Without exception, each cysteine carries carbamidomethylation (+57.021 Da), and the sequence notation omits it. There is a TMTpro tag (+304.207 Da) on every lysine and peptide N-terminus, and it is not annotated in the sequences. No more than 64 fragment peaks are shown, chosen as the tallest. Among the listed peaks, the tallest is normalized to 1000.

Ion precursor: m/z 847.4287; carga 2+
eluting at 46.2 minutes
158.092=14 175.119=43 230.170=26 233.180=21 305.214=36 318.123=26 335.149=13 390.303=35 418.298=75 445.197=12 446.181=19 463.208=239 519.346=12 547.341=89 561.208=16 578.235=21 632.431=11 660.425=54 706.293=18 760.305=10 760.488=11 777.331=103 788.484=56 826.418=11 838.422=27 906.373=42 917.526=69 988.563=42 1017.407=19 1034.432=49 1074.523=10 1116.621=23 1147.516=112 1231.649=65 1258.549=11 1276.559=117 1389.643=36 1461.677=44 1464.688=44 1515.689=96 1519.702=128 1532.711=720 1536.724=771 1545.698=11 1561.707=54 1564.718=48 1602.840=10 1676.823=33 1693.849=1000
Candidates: {"LELQEAQDQCR": "99%"}
PTMs: only the fixed ones; Elemental formula: C63[13C]7H117N19[15N]2O25S; Theoretical neutral mass: 1692.8426 Da; Error: +0.2 ppm; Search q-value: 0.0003; Species: Rattus norvegicus; Neutral mass: 1692.843 Da; Stretches of unproven order: none
Labelled peaks:
| m/z | ion |
|---|---|
| 158.092 | y(1)-NH3 |
| 175.119 | y(1) |
| 305.214 | intact tag |
| 318.123 | y(2)-NH3 |
| 335.149 | y(2) |
| 390.303 | a(1) |
| 418.298 | b(1) |
| 445.197 | y(3)-H2O |
| 446.181 | y(3)-NH3 |
| 463.208 | y(3) |
| 519.346 | a(2) |
| 547.341 | b(2) |
| 561.208 | y(4)-NH3 |
| 578.235 | y(4) |
| 632.431 | a(3) |
| 660.425 | b(3) |
| 706.293 | y(5) |
| 760.305 | y(6)-NH3 |
| 760.488 | a(4) |
| 777.331 | y(6) |
| 788.484 | b(4) |
| 838.422 | parent-H2O++ |
| 906.373 | y(7) |
| 917.526 | b(5) |
| 988.563 | b(6) |
| 1017.407 | y(8)-NH3 |
| 1034.432 | y(8) |
| 1116.621 | b(7) |
| 1147.516 | y(9) |
| 1231.649 | b(8) |
| 1258.549 | y(10)-H2O |
| 1276.559 | y(10) |
| 1693.849 | parent |

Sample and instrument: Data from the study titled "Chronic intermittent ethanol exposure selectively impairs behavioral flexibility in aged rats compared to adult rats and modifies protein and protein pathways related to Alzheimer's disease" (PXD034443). The sample was taken from Rattus norvegicus. Recorded for this sample: material: hippocampus; time: aged (70 weeks old at start); tmt mix: ethanol gavage and water gavage rats; fraction: 15. Protease for the digest: trypsin. What were the spectra measured on? Q Exactive HF.